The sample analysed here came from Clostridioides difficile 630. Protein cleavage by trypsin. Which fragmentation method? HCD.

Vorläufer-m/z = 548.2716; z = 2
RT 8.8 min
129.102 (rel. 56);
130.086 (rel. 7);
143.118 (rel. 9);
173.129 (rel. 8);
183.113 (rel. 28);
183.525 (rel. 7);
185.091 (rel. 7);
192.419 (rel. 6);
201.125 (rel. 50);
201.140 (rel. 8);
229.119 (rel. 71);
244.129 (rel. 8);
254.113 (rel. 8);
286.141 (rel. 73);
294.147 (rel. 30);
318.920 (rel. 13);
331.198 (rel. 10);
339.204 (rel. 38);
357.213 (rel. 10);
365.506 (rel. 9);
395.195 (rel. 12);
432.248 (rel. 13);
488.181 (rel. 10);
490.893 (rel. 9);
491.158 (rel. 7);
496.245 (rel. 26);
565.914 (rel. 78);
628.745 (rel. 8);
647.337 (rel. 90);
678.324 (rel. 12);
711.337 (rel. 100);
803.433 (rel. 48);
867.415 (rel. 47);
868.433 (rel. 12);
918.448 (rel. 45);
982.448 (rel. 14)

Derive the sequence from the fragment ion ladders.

From precursor m/z 548.2716 and charge 2+, the neutral mass comes to 1094.529 Da.

Starting from water plus a proton (19.018), the y series reads from the C-terminus:
y2 294.147: +275.129 = possibly F + Q, or K + M(+15.99)
y3 395.195: +101.048 = T
y4 496.245: +101.050 = T
y6 711.337: +215.092 = possibly N + T, or Q + S
y8 867.415: +156.078 = possibly G + V
y9 982.448: +115.033 = D
Delta mass, final y ion to intact peptide (MH+): 113.09 = L/I

b series | from N-terminus | start H+ (1.007):
b2 229.119: +228.112 = possibly D + L/I, or E + V, or M + P
b3 286.141: +57.022 = G

Given the precursor mass, the b ion at 286.141 and the y ion at 711.337 break bonds that are 99.07 apart: V

Partial sequence: LDGV[215.092]TT[275.129]. I and L are not distinguished.

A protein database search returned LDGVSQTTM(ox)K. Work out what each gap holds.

215.092: SQ, 215.091 by calculation
275.129: M(ox)K, 275.130 by calculation
Calculated mass 1094.528 Da; observed 1094.529 Da.

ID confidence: firm
Peak identities: 294.147 y2, 395.195 y3, 496.245 y4, 711.337 y6, 867.415 y8, 982.448 y9, 229.119 b2, 286.141 b3, 129.102 y1-18, 130.086 y1-17, 331.198 y3-64, 432.248 y4-64, 647.337 y6-64, 918.448 y9-64, 201.125 a2, 244.129 internal-GVS